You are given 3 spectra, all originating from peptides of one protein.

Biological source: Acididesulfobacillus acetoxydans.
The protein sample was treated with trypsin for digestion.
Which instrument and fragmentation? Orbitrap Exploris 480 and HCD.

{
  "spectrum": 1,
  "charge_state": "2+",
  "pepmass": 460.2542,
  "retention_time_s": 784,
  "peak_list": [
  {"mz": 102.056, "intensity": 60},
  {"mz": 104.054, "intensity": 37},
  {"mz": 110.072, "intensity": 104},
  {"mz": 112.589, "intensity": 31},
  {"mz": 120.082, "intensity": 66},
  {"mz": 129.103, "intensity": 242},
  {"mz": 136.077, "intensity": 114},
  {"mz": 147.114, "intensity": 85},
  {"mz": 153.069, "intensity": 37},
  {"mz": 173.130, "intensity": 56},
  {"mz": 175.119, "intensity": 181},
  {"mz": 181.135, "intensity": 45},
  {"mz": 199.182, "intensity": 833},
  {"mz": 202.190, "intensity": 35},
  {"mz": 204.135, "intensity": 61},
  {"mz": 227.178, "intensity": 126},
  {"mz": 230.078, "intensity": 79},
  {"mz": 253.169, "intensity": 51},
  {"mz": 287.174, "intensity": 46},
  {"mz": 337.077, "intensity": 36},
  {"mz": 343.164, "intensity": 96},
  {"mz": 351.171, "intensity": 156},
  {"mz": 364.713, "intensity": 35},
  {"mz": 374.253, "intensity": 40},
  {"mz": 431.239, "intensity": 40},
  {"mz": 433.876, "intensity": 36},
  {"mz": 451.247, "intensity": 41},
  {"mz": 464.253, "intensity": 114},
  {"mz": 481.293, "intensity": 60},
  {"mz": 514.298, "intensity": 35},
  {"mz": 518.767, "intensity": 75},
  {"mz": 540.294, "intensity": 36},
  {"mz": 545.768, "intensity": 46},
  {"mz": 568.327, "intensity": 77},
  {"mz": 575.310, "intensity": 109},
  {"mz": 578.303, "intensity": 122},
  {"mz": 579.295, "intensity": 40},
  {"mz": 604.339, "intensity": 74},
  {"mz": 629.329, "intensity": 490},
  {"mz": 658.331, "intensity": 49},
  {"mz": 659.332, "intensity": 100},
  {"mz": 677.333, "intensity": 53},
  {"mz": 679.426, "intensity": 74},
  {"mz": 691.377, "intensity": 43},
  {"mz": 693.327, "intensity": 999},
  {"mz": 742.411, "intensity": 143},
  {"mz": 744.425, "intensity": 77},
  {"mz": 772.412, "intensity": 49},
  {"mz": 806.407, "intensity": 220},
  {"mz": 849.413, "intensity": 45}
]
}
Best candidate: LIDNLM(+15.99)GK
Estimated probability: 99%
Annotated peaks:
693.327 → y6+
199.182 → a2+
629.329 → y6-CH4SO+
129.103 → y1-H2O+
806.407 → y7+
351.171 → y3+
742.411 → y7-CH4SO+
227.178 → b2+
578.303 → y5+
464.253 → y4+
343.164 → int(IDN)
147.114 → y1+
230.078 → int(DN)
204.135 → y2+
287.174 → y3-CH4SO+
451.247 → p-H2O++
104.054 → Imm-M
514.298 → y5-CH4SO+

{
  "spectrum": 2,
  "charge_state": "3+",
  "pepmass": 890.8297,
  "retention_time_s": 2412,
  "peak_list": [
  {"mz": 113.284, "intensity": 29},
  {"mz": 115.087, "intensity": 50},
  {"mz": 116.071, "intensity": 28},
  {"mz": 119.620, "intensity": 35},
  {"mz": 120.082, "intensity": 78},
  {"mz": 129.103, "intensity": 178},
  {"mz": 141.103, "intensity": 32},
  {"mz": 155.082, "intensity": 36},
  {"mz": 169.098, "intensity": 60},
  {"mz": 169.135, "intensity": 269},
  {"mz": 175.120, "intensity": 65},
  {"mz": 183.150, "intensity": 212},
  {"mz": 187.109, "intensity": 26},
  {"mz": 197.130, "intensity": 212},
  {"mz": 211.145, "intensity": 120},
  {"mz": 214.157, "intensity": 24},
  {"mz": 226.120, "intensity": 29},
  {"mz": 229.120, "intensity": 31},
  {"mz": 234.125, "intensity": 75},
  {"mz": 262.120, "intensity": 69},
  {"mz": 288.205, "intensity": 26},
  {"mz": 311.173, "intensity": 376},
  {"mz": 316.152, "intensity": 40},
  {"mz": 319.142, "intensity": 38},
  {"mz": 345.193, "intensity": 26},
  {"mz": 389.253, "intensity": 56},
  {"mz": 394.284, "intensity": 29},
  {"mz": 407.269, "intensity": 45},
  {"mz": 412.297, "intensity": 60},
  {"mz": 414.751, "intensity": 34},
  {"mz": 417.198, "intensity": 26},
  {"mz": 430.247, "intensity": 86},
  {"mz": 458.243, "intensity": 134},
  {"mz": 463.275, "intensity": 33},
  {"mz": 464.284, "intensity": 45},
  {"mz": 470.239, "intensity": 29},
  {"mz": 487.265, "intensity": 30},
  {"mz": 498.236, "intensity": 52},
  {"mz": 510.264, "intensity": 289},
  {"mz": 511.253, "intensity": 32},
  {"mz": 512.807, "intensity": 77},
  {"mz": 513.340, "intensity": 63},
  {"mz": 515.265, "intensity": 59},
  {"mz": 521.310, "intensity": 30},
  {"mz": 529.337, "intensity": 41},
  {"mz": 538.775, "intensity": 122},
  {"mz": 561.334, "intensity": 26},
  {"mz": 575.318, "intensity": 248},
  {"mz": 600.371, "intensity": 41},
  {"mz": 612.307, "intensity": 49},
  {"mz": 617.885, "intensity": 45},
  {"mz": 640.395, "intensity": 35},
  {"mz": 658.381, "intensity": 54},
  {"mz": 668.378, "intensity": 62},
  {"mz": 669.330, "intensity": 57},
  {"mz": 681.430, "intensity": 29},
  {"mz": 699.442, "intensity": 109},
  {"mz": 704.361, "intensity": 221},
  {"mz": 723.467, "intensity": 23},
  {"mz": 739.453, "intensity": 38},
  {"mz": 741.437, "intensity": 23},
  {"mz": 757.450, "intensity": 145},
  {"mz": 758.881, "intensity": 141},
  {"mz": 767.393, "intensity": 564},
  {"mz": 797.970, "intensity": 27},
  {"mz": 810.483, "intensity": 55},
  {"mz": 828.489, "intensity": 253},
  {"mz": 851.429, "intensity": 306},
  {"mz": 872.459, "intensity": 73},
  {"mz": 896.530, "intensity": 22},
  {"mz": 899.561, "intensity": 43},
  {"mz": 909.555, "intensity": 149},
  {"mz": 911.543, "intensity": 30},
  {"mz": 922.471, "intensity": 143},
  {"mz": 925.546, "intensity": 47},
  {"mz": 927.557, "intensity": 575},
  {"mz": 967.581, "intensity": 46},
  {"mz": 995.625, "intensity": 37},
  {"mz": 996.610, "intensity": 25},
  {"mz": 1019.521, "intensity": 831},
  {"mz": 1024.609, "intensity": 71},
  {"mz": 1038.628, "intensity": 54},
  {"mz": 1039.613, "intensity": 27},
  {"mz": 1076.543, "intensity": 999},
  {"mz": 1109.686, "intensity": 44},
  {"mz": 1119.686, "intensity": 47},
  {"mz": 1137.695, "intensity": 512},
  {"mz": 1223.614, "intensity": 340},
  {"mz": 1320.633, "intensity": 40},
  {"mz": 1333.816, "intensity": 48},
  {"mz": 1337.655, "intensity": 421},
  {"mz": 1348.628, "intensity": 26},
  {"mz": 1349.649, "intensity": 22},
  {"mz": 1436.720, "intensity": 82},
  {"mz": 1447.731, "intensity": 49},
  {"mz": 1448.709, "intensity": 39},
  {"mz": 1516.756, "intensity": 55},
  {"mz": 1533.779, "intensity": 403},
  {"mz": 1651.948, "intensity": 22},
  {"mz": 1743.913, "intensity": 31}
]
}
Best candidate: GIKLTSVEVPIPVNFGPAFEGETIR
Estimated probability: 99%
Annotated peaks:
1076.543 → y10+
1019.521 → y9+
927.557 → b9+
767.393 → y14++
1137.695 → b11+
1337.655 → y12+
1533.779 → y14+
311.173 → int(PVN)
1223.614 → y11+
851.429 → y7+
510.264 → y9++
169.135 → int(VP-CO)
828.489 → b8+
575.318 → y5+
704.361 → y6+
183.150 → int(PI-CO)
197.130 → int(VP)
909.555 → b9-H2O+
922.471 → y8+
758.881 → y14-NH3++
458.243 → int(PVNF)
538.775 → y10++
211.145 → int(PI)
699.442 → b7+
1436.720 → y13+
120.082 → Imm-F
512.807 → b10++
234.125 → int(NF-CO)
872.459 → y16++
1024.609 → b10+
262.120 → int(NF)
175.120 → y1+
513.340 → b5+
668.378 → int(PIPVNF)
412.297 → b4+
169.098 → int(PA)
515.265 → int(PVNFG)
669.330 → y12++
389.253 → y3+
810.483 → b8-H2O+
1516.756 → y14-NH3+
612.307 → y11++
1333.816 → b13+
1119.686 → b11-H2O+
407.269 → int(VPIP)
464.284 → b9++
899.561 → a9+
600.371 → b6+
316.152 → int(SVE)
1320.633 → y12-NH3+
319.142 → int(NFG)
155.082 → int(GP)
414.751 → b8++
141.103 → b3-H2O++
229.120 → int(VE)
1743.913 → y16+
521.310 → int(PIPVN)
681.430 → b7-H2O+
394.284 → b4-H2O+
226.120 → int(GPA)
797.970 → b15++
187.109 → int(SV)
288.205 → y2+
417.198 → int(TSVE)
996.610 → a10+
1651.948 → b16+

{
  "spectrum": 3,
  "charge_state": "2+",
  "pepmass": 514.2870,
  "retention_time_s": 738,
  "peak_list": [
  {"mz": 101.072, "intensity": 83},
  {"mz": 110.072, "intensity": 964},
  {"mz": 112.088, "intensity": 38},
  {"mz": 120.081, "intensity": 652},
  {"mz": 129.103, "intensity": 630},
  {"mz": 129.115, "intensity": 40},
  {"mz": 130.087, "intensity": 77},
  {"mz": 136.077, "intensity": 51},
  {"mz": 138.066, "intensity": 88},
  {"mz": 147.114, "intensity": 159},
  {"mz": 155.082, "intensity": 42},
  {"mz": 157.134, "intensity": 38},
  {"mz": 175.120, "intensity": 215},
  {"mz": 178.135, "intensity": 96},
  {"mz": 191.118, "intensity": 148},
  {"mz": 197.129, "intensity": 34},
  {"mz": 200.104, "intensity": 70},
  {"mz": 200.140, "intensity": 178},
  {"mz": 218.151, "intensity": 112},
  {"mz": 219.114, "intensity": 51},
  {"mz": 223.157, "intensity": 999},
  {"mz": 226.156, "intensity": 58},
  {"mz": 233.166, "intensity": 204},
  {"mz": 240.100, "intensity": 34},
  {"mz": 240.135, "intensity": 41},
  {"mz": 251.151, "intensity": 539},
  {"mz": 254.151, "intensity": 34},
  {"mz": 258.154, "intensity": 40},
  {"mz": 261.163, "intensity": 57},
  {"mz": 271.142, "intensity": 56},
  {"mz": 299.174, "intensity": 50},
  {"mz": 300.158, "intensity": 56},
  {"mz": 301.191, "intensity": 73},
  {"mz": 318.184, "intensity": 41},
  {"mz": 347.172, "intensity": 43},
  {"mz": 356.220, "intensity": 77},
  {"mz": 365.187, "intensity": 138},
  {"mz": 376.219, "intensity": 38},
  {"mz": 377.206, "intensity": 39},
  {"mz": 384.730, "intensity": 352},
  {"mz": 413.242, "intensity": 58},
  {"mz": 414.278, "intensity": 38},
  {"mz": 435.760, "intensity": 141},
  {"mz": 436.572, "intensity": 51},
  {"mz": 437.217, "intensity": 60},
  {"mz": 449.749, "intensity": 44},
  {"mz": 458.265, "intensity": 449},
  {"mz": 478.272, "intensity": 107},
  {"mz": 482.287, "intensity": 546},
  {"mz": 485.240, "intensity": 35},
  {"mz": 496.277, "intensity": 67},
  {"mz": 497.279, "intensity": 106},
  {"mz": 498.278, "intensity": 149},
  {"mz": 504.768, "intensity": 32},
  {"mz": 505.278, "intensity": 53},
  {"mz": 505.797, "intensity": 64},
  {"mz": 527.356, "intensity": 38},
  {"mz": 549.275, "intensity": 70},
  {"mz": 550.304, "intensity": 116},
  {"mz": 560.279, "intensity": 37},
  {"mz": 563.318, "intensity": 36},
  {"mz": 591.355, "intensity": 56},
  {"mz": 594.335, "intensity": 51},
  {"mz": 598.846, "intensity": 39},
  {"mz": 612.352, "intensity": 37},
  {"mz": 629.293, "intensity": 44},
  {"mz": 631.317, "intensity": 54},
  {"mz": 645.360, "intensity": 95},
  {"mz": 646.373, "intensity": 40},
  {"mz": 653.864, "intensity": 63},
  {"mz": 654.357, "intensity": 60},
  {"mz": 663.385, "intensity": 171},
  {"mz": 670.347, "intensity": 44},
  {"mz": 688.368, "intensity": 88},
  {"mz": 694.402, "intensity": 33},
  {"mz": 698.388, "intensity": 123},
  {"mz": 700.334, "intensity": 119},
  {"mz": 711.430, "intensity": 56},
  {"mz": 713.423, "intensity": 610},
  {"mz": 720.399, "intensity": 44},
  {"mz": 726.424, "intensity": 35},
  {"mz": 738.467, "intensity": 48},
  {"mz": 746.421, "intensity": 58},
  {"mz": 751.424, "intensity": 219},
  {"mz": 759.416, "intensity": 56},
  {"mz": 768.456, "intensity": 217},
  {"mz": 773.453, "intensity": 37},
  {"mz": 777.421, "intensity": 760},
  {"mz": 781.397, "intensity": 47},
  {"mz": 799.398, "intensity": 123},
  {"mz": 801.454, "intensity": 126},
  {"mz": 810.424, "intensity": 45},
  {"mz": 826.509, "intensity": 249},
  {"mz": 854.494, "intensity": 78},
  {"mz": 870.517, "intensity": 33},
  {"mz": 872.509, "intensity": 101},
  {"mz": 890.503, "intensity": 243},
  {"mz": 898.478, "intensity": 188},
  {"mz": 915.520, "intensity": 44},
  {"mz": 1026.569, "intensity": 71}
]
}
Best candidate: HIGEILM(+15.99)AK
Estimated probability: 99%
Annotated peaks:
223.157 → a2+
110.072 → Imm-H
777.421 → y7+
129.103 → y1-H2O+
713.423 → y7-CH4SO+
482.287 → p-CH4SO++
251.151 → b2+
826.509 → y8-CH4SO+
890.503 → y8+
200.140 → y2-H2O+
663.385 → b6+
147.114 → y1+
365.187 → y3+
550.304 → b5+
218.151 → y2+
478.272 → y4+
130.087 → y1-NH3+
356.220 → int(EIL)
301.191 → y3-CH4SO+
437.217 → b4+
746.421 → b7-CH4SO+
413.242 → int(IGEI)
591.355 → y5+
759.416 → y7-H2O+
300.158 → int(IGE)
505.278 → p-H2O++
219.114 → b4++
810.424 → b7+
720.399 → y6+
527.356 → y5-CH4SO+
Looks chimeric with: IFGPVPSRR (2+), giving y1+ 175.120, b2+ 261.163, b3+ 318.184, b7+ 698.388, y6+ 711.430, y7+ 768.456, b8+ 854.494, y8+ 915.520

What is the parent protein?
CO-methylating acetyl-CoA synthase (DEACI_1304, A0A8S0WGF2).

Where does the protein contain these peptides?
LIDNLMGK (169-176), GIKLTSVEVPIPVNFGPAFEGETIR (307-331), HIGEILMAK (440-448).

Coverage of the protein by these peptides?
They cover 6% of the protein, 42 of its 726 residues.